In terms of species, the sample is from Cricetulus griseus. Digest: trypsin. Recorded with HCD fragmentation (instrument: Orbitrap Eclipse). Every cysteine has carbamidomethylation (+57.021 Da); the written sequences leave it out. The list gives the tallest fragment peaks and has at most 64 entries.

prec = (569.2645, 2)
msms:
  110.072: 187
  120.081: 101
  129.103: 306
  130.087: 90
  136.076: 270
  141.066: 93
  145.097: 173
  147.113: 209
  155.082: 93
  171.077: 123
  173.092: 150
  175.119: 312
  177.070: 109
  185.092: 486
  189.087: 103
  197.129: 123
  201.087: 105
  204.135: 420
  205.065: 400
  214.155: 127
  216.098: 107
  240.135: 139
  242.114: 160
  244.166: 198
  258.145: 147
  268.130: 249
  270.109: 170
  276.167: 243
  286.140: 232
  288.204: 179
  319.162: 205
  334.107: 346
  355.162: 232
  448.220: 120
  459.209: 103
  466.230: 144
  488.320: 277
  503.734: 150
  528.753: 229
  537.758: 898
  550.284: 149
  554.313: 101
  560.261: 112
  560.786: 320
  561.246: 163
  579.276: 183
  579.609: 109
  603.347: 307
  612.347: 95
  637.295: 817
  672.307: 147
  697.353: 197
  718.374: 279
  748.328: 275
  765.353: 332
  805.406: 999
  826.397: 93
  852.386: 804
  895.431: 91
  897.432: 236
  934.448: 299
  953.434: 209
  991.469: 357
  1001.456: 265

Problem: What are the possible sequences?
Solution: (+42.01)-AATSQGNFDGK
Reliability: very strong, 99%

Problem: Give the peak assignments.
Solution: 637.295 y6, 852.386 y8, 185.092 b2, 204.135 y2, 765.353 y7, 129.103 y1-H2O, 748.328 y7-NH3, 268.130 b3-H2O, 286.140 b3, 355.162 b4-H2O, 147.113 y1, 953.434 y9, 319.162 y3, 503.734 y10-H2O++, 258.145 a3, 466.230 y4, 448.220 y4-H2O, 560.261 prec-H2O++, 120.081 F immonium, 130.087 y1-NH3
Probable co-eluting peptide: QLAEFGSTSAK (2+, m/z 569.79): 550.284 y6, 697.353 y7, 826.397 y8, 897.432 y9